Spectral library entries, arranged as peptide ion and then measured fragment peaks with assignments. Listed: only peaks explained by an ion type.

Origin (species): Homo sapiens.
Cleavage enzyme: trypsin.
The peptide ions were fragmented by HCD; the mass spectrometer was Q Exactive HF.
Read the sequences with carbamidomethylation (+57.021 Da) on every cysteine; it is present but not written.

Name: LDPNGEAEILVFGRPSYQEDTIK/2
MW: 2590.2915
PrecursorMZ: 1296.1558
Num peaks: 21
147.113 30 y1
361.244 71 y3
398.167 55 internal PNGE
469.204 27 internal PNGEA
476.271 28 y4
598.246 41 internal PNGEAE
626.279 26 b6
826.355 54 b8
939.442 43 b9
1052.521 28 b10
1080.524 39 y9
1173.589 79 y21-17^2+
1182.097 100 y21^2+
1287.646 30 parent-17^2+
1288.141 62 parent-17^2+ isotope
1293.639 48 y11
1440.708 58 y12
1539.783 31 y13
1540.782 55 y13 isotope
1652.873 37 y14
1653.865 69 y14 isotope
Confidence in the match: confident, 99%

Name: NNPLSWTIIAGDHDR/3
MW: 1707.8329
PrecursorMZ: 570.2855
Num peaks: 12
159.092 42 W immonium
175.119 69 y1
212.066 47 b2-17
229.093 31 b2
298.176 25 internal PLS
427.205 58 y3
599.254 62 y5
670.287 100 y6
783.373 100 y7
896.458 46 y8
997.505 43 y9
1270.613 25 y11
Confidence in the match: confident, 99%

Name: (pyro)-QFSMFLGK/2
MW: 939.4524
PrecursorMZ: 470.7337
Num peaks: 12
120.081 83 F immonium
129.102 51 y1-18
130.086 26 y1-17
147.113 37 y1
186.124 26 y2-18
204.134 100 y2
231.113 54 a2
317.218 36 y3
346.139 33 b3
464.287 63 y4
595.326 17 y5
682.356 18 y6
Confidence in the match: confident, 99%

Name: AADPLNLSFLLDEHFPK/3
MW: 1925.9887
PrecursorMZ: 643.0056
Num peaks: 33
120.081 24 F immonium
143.081 100 b2
147.113 13 y1
183.149 43 internal PL-28
185.092 18 internal DP-28
187.071 10 internal AD
200.139 15 internal LN-28
211.144 26 internal PL
213.087 15 internal DP
228.134 24 internal LN
244.165 45 y2
258.108 38 b3
325.187 50 internal PLN
326.171 12 internal DPL
391.234 20 y3
438.271 16 internal PLNL
440.214 18 internal DPLN
525.303 12 internal PLNLS
528.292 13 y4
529.202 10 internal DEHF
557.303 15 y14^3+
616.818 9 y10^2+
657.336 17 y5
730.383 14 y12^2+
772.361 39 y6
835.451 21 y14^2+
885.445 48 y7
998.529 21 y8
1145.598 25 y9
1232.629 38 y10
1345.717 9 y11
1459.762 9 y12
1460.757 13 y12 isotope
Confidence in the match: confident, 99%